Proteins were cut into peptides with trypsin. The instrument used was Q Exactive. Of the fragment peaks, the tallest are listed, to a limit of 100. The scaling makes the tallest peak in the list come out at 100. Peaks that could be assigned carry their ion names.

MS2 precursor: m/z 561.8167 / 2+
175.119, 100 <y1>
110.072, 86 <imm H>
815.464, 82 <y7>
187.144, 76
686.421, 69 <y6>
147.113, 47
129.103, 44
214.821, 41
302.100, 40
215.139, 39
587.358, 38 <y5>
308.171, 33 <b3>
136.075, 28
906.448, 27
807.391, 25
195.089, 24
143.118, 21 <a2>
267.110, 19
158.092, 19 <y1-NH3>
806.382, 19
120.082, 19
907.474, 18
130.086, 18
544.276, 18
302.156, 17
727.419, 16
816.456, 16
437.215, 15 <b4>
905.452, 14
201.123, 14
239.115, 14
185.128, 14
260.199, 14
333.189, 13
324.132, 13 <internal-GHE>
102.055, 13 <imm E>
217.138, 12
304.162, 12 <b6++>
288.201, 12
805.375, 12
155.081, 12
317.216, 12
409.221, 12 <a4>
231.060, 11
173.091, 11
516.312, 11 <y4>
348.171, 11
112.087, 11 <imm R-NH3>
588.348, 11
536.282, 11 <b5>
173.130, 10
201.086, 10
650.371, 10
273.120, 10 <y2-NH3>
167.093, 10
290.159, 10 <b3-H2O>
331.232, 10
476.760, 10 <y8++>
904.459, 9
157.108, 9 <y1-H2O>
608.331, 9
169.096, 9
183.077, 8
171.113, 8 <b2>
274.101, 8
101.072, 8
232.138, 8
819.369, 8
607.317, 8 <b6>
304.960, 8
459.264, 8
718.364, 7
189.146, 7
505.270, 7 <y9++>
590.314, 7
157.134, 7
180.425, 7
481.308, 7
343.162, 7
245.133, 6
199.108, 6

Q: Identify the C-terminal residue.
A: R, that is, arginine.

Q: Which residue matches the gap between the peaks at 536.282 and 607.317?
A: With a residue mass of 71.037, alanine (A) matches the gap of 71.035.

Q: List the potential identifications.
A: IGHEVAIIDR (confidence 99%)

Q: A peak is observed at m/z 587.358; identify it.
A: Ion y5 is the peak at m/z 587.358: the last 5 residues (AIIDR), charge 1+.

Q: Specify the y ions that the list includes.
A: y1, y4, y5, y6, y7, y8 and y9.

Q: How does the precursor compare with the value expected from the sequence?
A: Theory gives m/z 561.8169; the error is then -0.4 ppm.